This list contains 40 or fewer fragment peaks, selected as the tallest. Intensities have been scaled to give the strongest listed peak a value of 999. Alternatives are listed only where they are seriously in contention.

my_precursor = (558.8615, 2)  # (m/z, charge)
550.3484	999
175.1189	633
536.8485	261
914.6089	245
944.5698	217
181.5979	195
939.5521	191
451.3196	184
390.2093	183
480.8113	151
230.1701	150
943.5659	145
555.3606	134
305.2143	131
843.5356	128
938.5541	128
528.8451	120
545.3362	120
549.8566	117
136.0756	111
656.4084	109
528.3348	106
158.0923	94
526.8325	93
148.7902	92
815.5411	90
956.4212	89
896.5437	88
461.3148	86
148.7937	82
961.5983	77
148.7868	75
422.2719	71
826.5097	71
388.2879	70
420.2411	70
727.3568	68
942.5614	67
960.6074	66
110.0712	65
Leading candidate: [TMTpro]-RTPIAVR
ID confidence: probable
Modifications: a TMTpro tag on the N-terminus
Formula: C43[13C]7H90N14[15N]2O12
Calculated mass: 1115.7100 Da
Error: -1.4 ppm
Bonds covered: 4 of 6
Precursor neutral mass: 1115.708 Da
Order not shown by the fragments: P3-A5
Peak assignments: y1 at 175.1189 | y5 at 555.3606 | y6 at 656.4084 | b1 at 461.3148 | b5 at 843.5356 | b5^2+ at 422.2719 | y1-17 at 158.0923 | b2-17 at 545.3362 | b5-17 at 826.5097 | a5 at 815.5411 | precursor-18^2+ at 549.8566 | precursor-17^2+ at 550.3484 | whole tag at 305.2143

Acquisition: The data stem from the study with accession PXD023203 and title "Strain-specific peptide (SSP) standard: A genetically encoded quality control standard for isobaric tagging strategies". The sample was taken from Mus musculus. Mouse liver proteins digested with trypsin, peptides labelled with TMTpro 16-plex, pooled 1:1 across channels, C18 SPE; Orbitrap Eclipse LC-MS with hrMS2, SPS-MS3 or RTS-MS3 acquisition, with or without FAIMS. Experimental condition: material: liver; mixed channels: liver from 8 mouse strains (129S1/SvImJ, A/J, C57BL/6J, CAST/EiJ, NOD/ShiLtJ, NZO/HlLtJ, PWK/PhJ, WSB/EiJ). The enzyme used for digestion was trypsin. Instrument: Orbitrap Eclipse; fragmentation: HCD.